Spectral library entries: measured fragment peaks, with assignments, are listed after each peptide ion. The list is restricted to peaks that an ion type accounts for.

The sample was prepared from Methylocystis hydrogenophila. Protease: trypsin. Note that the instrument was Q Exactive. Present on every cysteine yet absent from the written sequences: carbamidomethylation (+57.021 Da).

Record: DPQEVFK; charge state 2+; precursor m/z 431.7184
70.0659	872	P immonium
72.0815	199	V immonium
84.0452	86	E-18 immonium
84.0814	262	K-17 immonium
88.0398	191	a1
101.0714	312	Q immonium
120.0810	274	F immonium
129.1024	421	y1-18
130.0863	288	y1-17
147.1128	597	y1
185.0921	647	a2
195.0762	145	b2-18
213.0866	217	b2
226.1187	122	internal PQ
229.1188	20	internal EV
230.1136	43	internal QE-28
258.1079	62	internal QE
276.1707	69	y2-18
294.1811	485	y2
316.6725	86	y5-18^2+
317.1679	63	y5-17^2+
323.1349	38	b3-18
341.1450	75	b3
355.1587	85	internal PQE
357.1774	81	internal QEV
365.1997	35	y6-18^2+
365.6925	231	y6-17^2+
374.2054	999	y6^2+
393.2500	173	y3
454.2284	116	internal PQEV
470.1874	115	b4
504.2854	100	y4-18
522.2925	321	y4
569.2553	57	b5
601.2955	22	internal PQEVF
632.3445	78	y5-18
633.3235	370	y5-17
650.3511	306	y5
747.4034	49	y6
Confidence in the match: high, 99%

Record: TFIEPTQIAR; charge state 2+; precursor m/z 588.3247
84.0450	41	E-18 immonium
86.0971	413	L/I immonium
101.0716	62	Q immonium
102.0552	36	E immonium
120.0810	171	F immonium
175.1191	137	y1
215.1391	110	internal IE-28
221.1285	999	a2
233.1646	63	internal FI-28
243.1338	132	internal IE
246.1565	41	y2
249.1234	779	b2
261.1601	37	internal FI
343.2033	247	y6^2+
359.2401	39	y3
362.2072	124	b3
487.3000	24	y4
491.2489	32	b4
579.8082	32	parent-17^2+
668.3735	29	y6-17
685.3992	979	y6
796.4281	57	y7-18
814.4412	469	y7
927.5260	506	y8
Confidence in the match: high, 99%